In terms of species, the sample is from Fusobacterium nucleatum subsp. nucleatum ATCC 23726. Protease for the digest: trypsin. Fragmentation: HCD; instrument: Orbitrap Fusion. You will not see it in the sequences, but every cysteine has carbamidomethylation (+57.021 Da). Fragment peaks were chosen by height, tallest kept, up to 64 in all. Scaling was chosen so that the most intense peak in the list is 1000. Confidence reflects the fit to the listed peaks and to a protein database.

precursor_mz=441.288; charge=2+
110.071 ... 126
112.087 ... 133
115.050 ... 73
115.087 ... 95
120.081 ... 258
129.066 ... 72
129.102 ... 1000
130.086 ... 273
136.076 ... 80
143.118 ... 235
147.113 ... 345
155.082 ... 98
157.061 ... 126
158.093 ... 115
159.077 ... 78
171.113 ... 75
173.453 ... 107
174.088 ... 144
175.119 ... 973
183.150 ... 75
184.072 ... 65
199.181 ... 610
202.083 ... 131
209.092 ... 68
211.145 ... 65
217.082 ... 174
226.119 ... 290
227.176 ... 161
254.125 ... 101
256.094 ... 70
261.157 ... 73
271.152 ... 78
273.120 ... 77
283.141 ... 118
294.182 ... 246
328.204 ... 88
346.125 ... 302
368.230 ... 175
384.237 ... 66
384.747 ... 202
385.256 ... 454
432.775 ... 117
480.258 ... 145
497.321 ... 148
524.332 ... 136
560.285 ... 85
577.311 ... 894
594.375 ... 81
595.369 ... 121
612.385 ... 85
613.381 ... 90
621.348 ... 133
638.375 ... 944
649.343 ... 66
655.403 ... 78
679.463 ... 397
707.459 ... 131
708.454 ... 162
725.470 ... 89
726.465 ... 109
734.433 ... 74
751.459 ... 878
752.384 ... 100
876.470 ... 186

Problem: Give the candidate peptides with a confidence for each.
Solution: ILNRPIR, 99%

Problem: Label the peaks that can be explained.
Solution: 112.09 (immonium R-NH3) | 158.09 (y1-NH3) | 175.12 (y1) | 199.18 (a2) | 227.18 (b2) | 328.20 (y5 2+) | 368.23 (y3-NH3) | 384.24 (internal LNR) | 384.75 (y6 2+) | 385.26 (y3) | 432.78 (p-NH3 2+) | 497.32 (b4) | 524.33 (y4-NH3) | 594.38 (b5) | 638.38 (y5-NH3) | 655.40 (y5) | 679.46 (a6) | 707.46 (b6) | 751.46 (y6-NH3)